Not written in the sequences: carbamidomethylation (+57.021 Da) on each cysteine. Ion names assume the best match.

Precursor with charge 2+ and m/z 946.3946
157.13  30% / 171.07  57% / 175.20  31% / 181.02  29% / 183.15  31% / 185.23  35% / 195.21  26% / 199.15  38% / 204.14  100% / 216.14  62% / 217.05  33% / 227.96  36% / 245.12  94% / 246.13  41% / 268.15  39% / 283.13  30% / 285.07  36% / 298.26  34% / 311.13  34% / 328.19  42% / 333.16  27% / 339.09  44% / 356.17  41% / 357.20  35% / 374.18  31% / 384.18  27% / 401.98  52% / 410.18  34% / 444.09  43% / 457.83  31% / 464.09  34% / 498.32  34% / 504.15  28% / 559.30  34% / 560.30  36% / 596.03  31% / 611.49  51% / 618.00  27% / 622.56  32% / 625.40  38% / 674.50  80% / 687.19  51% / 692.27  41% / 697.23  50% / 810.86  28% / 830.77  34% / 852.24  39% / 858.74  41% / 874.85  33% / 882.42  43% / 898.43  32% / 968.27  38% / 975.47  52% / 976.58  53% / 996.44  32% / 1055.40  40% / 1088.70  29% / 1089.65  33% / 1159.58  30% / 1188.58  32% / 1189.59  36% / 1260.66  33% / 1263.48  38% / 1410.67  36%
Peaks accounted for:
y2+ +GK	204.14
y4+ +FI	464.09
y5+ +F	611.49
y8+ +GDD	898.43
y17++	882.42
b2+ +QS	216.14
b4+ +SA	374.18
b2-NH3+	199.15
b3-H2O+	285.07
b4-H2O+	356.17
Best hit: QSSASEDSDSGDDFFIGK
Match probability: 0.90
Chemical formula: C78H114N20O35; Monoisotopic mass: 1890.7755 Da; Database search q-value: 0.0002; Source protein: Serum response factor-binding protein 1 (Srfbp1, Q9CZ91); Position in protein: 284-301

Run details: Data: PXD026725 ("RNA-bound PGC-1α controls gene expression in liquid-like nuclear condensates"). The material is from Mus musculus. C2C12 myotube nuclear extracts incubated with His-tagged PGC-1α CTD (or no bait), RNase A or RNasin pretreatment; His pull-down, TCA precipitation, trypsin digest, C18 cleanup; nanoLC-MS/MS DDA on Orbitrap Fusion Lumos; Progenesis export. For digestion, trypsin was used. Fragments were measured at unit resolution, so match them within 0.5 m/z.